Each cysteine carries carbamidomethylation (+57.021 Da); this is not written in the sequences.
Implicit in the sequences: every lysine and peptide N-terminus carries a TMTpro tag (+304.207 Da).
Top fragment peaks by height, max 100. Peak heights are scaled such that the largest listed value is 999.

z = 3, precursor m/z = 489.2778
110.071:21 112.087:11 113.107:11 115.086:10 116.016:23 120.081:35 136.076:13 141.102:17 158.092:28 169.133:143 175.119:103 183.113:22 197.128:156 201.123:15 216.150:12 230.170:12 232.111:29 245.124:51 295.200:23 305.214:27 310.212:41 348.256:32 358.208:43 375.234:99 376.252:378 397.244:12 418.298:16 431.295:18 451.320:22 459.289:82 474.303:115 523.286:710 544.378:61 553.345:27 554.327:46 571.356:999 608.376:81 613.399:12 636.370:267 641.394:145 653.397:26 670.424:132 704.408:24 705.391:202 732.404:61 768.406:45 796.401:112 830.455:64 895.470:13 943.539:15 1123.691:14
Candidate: AM[Oxidation]LCVPVISR (secure, 99%)
Mods: oxidation on M2
Mass error: -0.1 ppm
Backbone bonds with an ion: 8 of 9
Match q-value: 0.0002
Protein: cGMP-dependent 3',5'-cyclic phosphodiesterase (Pde2a, Q01062)
Residues: 317-326
Organism: Rattus norvegicus
Measured neutral mass: 1464.812 Da
Assigned peaks: 175.119 = y1; 375.234 = y3; 474.303 = y4; 571.356 = y5; 670.424 = y6; 830.455 = y7; 943.539 = y8; 376.252 = b1; 523.286 = b2; 636.370 = b3; 796.401 = b4; 895.470 = b5; 158.092 = y1-NH3; 245.124 = y2-NH3; 358.208 = y3-NH3; 553.345 = y5-H2O; 554.327 = y5-NH3; 653.397 = y6-NH3; 459.289 = b2-CH4SO; 732.404 = b4-CH4SO; 348.256 = a1; 608.376 = a3; 768.406 = a4; 169.133 = int. VP-CO; 183.113 = int. IS-H2O; 197.128 = int. VP; 201.123 = int. IS; 310.212 = int. PVI; 397.244 = int. PVIS; 112.087 = imm. R-NH3; 305.214 = tag ion

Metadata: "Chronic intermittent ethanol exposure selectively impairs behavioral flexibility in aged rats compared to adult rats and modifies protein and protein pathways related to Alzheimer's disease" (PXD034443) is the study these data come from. Sample from Rattus norvegicus. Sample details: material: hippocampus; time: aged (70 weeks old at start); tmt mix: ethanol gavage and water gavage rats; fraction: 11. The peptides come from proteins digested with trypsin. Acquisition instrument: Q Exactive HF.